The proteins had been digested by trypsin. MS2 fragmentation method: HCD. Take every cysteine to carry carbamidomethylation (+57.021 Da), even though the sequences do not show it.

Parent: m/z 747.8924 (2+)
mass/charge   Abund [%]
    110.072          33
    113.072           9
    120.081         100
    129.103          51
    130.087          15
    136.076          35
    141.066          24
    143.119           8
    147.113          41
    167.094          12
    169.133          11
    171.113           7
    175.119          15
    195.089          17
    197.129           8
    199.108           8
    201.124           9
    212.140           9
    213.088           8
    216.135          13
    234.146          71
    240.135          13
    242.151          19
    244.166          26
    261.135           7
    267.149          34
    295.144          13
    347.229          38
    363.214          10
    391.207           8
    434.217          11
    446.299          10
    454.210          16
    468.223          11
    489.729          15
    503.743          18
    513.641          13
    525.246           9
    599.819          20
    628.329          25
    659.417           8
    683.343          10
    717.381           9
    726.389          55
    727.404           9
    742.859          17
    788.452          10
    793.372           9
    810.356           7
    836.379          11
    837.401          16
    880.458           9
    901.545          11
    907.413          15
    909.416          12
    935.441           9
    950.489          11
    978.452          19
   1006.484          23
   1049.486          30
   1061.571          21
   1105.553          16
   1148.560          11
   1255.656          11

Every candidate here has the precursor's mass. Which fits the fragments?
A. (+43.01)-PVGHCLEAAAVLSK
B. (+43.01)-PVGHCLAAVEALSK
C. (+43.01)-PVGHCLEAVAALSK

The answer is A.

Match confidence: very high, 99%
Fragment matches:
| m/z | ion |
|---|---|
| 147.113 | y1 |
| 234.146 | y2 |
| 347.229 | y3 |
| 446.299 | y4 |
| 659.417 | y7 |
| 788.452 | y8 |
| 901.545 | y9 |
| 1061.571 | y10 |
| 599.819 | y11 2+ |
| 1255.656 | y12 |
| 628.329 | y12 2+ |
| 141.066 | b1 |
| 240.135 | b2 |
| 434.217 | b4 |
| 836.379 | b7 |
| 907.413 | b8 |
| 454.210 | b8 2+ |
| 978.452 | b9 |
| 489.729 | b9 2+ |
| 1049.486 | b10 |
| 525.246 | b10 2+ |
| 1148.560 | b11 |
| 129.103 | y1-H2O |
| 130.087 | y1-NH3 |
| 216.135 | y2-H2O |
| 113.072 | a1 |
| 212.140 | a2 |
| 143.119 | AV-CO internal |
| 167.094 | GH-CO internal |
| 171.113 | AV internal |
| 195.089 | GH internal |
| 201.124 | LS internal |
| 242.151 | AAV internal |
| 110.072 | immonium H |